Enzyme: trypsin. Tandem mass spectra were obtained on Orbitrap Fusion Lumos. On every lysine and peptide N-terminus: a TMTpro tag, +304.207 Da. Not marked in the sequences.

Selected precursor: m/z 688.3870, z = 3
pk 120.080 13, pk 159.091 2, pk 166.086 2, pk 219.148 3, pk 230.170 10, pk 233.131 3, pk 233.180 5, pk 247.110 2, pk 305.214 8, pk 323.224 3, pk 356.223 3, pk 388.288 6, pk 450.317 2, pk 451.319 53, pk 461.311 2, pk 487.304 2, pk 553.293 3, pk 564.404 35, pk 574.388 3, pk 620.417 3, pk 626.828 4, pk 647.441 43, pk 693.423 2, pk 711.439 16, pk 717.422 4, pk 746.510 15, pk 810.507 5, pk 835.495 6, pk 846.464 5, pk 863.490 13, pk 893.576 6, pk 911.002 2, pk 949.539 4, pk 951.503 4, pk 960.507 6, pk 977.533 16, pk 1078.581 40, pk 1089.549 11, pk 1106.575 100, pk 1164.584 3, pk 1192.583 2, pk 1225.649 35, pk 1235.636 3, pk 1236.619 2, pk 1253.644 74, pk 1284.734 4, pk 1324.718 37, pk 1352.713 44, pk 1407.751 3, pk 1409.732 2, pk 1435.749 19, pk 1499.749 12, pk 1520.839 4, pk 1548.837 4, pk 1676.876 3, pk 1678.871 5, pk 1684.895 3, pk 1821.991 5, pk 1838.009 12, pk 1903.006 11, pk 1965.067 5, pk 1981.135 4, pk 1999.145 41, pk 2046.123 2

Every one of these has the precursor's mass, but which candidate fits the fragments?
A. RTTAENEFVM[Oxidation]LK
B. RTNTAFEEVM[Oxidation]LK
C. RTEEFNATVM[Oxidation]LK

RTTAENEFVM[Oxidation]LK, candidate A.

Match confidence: near certain, 99%
Assigned peaks: 120.080 Imm-F | 247.110 internal-VM[Oxidation] | 305.214 whole tag | 356.223 y3 2+ | 451.319 y1 | 461.311 b1 | 564.404 y2 | 647.441 y3-CH4SO | 711.439 y3 | 717.422 b4-NH3 | 746.510 y4-CH4SO | 810.507 y4 | 835.495 a5 | 846.464 b5-NH3 | 863.490 b5 | 893.576 y5-CH4SO | 949.539 a6 | 960.507 b6-NH3 | 977.533 b6 | 1078.581 a7 | 1089.549 b7-NH3 | 1106.575 b7 | 1225.649 a8 | 1235.636 b8-H2O | 1236.619 b8-NH3 | 1253.644 b8 | 1324.718 a9 | 1352.713 b9 | 1435.749 b10-CH4SO | 1499.749 b10 | 1548.837 b11-CH4SO